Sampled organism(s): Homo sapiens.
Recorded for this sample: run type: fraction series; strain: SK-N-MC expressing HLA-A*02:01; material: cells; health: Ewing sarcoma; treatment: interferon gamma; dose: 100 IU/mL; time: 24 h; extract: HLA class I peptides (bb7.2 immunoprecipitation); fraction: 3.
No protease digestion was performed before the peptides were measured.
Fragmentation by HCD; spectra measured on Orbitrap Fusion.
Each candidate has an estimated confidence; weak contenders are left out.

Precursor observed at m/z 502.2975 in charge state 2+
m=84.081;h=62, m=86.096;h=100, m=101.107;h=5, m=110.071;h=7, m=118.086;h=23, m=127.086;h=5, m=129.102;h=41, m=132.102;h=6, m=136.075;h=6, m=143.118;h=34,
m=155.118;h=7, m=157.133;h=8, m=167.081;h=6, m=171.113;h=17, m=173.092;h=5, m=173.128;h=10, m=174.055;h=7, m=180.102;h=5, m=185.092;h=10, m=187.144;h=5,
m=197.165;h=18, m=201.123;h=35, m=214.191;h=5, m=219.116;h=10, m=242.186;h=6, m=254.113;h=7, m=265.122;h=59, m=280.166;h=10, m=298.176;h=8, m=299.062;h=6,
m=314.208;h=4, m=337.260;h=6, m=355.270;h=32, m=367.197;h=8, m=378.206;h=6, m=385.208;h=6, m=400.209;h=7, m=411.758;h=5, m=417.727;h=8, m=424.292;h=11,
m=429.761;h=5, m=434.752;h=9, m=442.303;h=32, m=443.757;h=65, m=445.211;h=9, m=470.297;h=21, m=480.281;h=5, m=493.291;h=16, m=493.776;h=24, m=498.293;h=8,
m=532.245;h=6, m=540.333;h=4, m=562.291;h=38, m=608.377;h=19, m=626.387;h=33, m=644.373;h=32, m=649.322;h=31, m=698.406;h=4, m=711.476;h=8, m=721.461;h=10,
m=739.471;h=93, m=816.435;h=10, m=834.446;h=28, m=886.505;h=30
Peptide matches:
1. KILSPSIM[Oxidation]V [almost certain]
Modified residues: oxidation on M8
Calculated mass: 1002.5784 Da
Share of listed intensity explained: 70%
Bonds covered: 6 of 8
Protein match: tRNA (34-2'-O)-methyltransferase regulator WDR6 (WDR6, Q9NNW5)
Species: Homo sapiens
Assignments: 86.096 is imm. L/I, 739.471 is b7, 443.757 is b8++, 84.081 is imm. K-NH3, 265.122 is y2, 562.291 is y5, 201.123 is y2-CH4SO, 626.387 is b6, 355.270 is b3, 442.303 is b4, 649.322 is y6, 886.505 is b8, 118.086 is y1, 470.297 is precursor-CH4SO++, 608.377 is b6-H2O, 493.291 is precursor-H2O++, 424.292 is b4-H2O, 721.461 is b7-H2O, 185.092 is int. SP, 280.166 is int. LSP-H2O, 445.211 is int. PSIM[Oxidation], 434.752 is b8-H2O++, 711.476 is a7, 298.176 is int. LSP, 498.293 is y5-CH4SO, 167.081 is int. SP-H2O, 378.206 is y3, 242.186 is b2, 337.260 is b3-H2O, 385.208 is int. LSPS, 214.191 is a2, 101.107 is a1, 314.208 is y3-CH4SO, 698.406 is y7-CH4SO